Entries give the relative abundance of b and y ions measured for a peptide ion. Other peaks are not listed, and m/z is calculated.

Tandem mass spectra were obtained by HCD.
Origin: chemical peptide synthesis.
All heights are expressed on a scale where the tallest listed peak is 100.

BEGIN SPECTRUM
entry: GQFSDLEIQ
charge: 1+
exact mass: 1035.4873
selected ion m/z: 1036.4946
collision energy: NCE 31
| mz | intensity [%] | annotation |
| ----- | ----- | ----- |
| 186.087 | 100 | b2 |
| 777.341 | 81 | b7 |
| 260.160 | 69 | y2 |
| 147.076 | 45 | y1 |
| 535.215 | 42 | b5 |
| 648.299 | 39 | b6 |
| 333.156 | 29 | b3 |
| 420.188 | 14 | b4 |
| 890.425 | 14 | b8 |
END SPECTRUM

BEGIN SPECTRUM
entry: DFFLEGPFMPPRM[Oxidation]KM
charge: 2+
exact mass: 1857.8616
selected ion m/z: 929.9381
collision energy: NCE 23
| mz | intensity [%] | annotation |
| ----- | ----- | ----- |
| 775.395 | 100 | y6 |
| 410.171 | 50 | b3 |
| 1207.578 | 50 | y10 |
| 798.890 | 38 | y13++ |
| 523.255 | 25 | b4 |
| 604.293 | 25 | y10++ |
| 652.298 | 25 | b5 |
| 668.814 | 25 | y11++ |
| 725.356 | 25 | y12++ |
| 872.425 | 25 | y14++ |
| 953.440 | 25 | b8 |
| 1084.481 | 25 | b9 |
| 1150.557 | 25 | y9 |
| 263.103 | 12 | b2 |
| 709.319 | 12 | b6 |
| 855.413 | 12 | b14++ |
| 906.436 | 12 | y7 |
END SPECTRUM

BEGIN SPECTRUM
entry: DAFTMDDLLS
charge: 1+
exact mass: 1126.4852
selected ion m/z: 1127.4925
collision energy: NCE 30
| mz | intensity [%] | annotation |
| ----- | ----- | ----- |
| 435.187 | 100 | b4 |
| 334.140 | 57 | b3 |
| 796.282 | 45 | b7 |
| 566.228 | 26 | b5 |
| 681.255 | 19 | b6 |
| 187.071 | 14 | b2 |
| 909.366 | 12 | b8 |
END SPECTRUM

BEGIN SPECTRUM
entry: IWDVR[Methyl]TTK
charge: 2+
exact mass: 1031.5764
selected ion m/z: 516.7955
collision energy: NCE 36
| mz | intensity [%] | annotation |
| ----- | ----- | ----- |
| 733.420 | 100 | y6 |
| 618.393 | 74 | y5 |
| 919.500 | 55 | y7 |
| 460.253 | 20 | y7++ |
| 147.113 | 6 | y1 |
| 300.171 | 6 | b2 |
| 309.700 | 5 | y5++ |
| 519.325 | 5 | y4 |
| 415.198 | 4 | b3 |
| 349.208 | 3 | y3 |
| 248.160 | 2 | y2 |
| 684.383 | 1 | b5 |
END SPECTRUM

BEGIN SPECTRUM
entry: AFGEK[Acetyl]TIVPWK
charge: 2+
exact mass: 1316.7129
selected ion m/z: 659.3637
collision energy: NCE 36
| mz | intensity [%] | annotation |
| ----- | ----- | ----- |
| 430.245 | 100 | y3 |
| 333.192 | 19 | y2 |
| 529.313 | 16 | y4 |
| 743.445 | 12 | y6 |
| 219.113 | 11 | b2 |
| 147.113 | 7 | y1 |
| 276.134 | 7 | b3 |
| 1099.615 | 7 | y9 |
| 913.551 | 6 | y7 |
| 642.397 | 5 | y5 |
| 405.177 | 2 | b4 |
| 457.279 | 2 | y7++ |
| 575.282 | 1 | b5 |
| 676.330 | 1 | b6 |
| 1042.593 | 1 | y8 |
END SPECTRUM

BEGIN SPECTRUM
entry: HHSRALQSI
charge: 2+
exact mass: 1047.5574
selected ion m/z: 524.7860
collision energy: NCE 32
| mz | intensity [%] | annotation |
| ----- | ----- | ----- |
| 774.447 | 100 | y7 |
| 110.071 | 87 | H immonium |
| 911.506 | 76 | y8 |
| 456.257 | 60 | y8++ |
| 275.125 | 48 | b2 |
| 415.723 | 34 | b7++ |
| 459.239 | 28 | b8++ |
| 347.193 | 18 | y3 |
| 219.134 | 16 | y2 |
| 702.379 | 12 | b6 |
| 830.438 | 12 | b7 |
| 351.693 | 11 | b6++ |
| 132.102 | 8 | y1 |
| 687.415 | 8 | y6 |
| 295.151 | 3 | b5++ |
| 518.258 | 3 | b4 |
| 589.295 | 3 | b5 |
END SPECTRUM

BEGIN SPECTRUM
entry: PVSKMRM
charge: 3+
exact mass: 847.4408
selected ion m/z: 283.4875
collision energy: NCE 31
| mz | intensity [%] | annotation |
| ----- | ----- | ----- |
| 437.200 | 100 | y3 |
| 652.327 | 88 | y5 |
| 306.159 | 73 | y2 |
| 565.295 | 35 | y4 |
| 326.667 | 26 | y5++ |
| 197.128 | 22 | b2 |
| 284.160 | 15 | b3 |
| 283.151 | 10 | y4++ |
| 376.201 | 4 | y6++ |
| 150.058 | 3 | y1 |
END SPECTRUM

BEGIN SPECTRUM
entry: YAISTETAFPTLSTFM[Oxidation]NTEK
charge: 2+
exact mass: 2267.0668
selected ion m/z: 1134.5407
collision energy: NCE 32
| mz | intensity [%] | annotation |
| ----- | ----- | ----- |
| 1284.614 | 100 | y11 |
| 235.108 | 38 | b2 |
| 1431.682 | 29 | y12 |
| 973.430 | 25 | y8 |
| 638.281 | 17 | y5 |
| 785.350 | 13 | y6 |
| 491.246 | 12 | y4 |
| 886.398 | 12 | y7 |
| 348.192 | 11 | b3 |
| 1502.720 | 11 | y13 |
| 1603.767 | 10 | y14 |
| 1086.514 | 8 | y9 |
| 1187.561 | 7 | y10 |
| 435.224 | 6 | b4 |
| 665.314 | 5 | b6 |
| 766.362 | 5 | b7 |
| 837.399 | 5 | b8 |
| 984.467 | 5 | b9 |
| 147.113 | 4 | y1 |
| 377.203 | 4 | y3 |
| 642.811 | 4 | y11++ |
| 1732.810 | 4 | y15 |
| 276.155 | 3 | y2 |
| 716.345 | 3 | y12++ |
| 1920.890 | 3 | y17 |
| 1833.858 | 1 | y16 |
END SPECTRUM

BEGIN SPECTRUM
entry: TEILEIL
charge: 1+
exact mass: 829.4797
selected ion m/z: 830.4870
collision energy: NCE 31
| mz | intensity [%] | annotation |
| ----- | ----- | ----- |
| 344.182 | 100 | b3 |
| 231.098 | 88 | b2 |
| 586.308 | 36 | b5 |
| 457.266 | 30 | b4 |
| 245.186 | 10 | y2 |
| 699.392 | 7 | b6 |
END SPECTRUM